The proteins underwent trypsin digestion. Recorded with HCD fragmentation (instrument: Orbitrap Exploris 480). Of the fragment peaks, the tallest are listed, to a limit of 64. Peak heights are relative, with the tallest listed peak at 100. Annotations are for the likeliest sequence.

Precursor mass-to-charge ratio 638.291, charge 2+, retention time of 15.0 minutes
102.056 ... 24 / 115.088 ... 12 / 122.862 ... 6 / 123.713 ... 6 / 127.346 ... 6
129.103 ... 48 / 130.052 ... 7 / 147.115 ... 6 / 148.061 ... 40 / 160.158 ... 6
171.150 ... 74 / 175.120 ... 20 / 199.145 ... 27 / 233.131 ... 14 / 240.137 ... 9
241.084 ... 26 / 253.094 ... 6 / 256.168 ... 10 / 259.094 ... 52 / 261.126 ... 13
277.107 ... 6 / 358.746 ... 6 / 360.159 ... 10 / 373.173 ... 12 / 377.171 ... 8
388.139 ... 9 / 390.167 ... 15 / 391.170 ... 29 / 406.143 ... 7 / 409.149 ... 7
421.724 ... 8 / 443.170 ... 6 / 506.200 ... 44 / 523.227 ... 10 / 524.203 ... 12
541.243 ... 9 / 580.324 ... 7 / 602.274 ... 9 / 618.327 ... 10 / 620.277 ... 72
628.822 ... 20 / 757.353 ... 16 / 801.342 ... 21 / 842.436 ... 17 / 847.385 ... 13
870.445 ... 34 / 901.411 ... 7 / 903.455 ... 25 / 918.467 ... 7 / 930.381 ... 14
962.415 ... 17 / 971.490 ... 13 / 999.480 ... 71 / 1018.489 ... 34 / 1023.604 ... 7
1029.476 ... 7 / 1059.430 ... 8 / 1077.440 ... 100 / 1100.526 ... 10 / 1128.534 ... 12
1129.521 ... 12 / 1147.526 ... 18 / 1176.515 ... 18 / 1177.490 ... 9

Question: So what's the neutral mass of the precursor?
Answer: 1274.567 Da, the result of (m/z minus 1.00728) times 2.

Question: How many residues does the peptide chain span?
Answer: Residue count: 11.

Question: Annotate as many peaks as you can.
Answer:
y1 +E: 148.061
y2 +E: 277.107
y3 +E: 406.143
y7: 847.385
y8 +D: 962.415
y9 +D: 1077.440
y10 +V: 1176.515
b2 +VV: 199.145
b7: 757.353
b8 +I: 870.445
b9 +E: 999.480
b10 +E: 1128.534
y1-H2O: 130.052
y2-H2O: 259.094
y3-H2O: 388.139
y9-H2O: 1059.430
a2: 171.150
a9: 971.490
a10: 1100.526
imm(E): 102.056

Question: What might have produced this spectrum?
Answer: VVDDRN(+0.98)GIEEE [fairly high, 95%]

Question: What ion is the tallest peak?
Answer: m/z 1077.440 is assigned as y9, that is, the last 9 residues (DDRNGIEEE), charge 1+.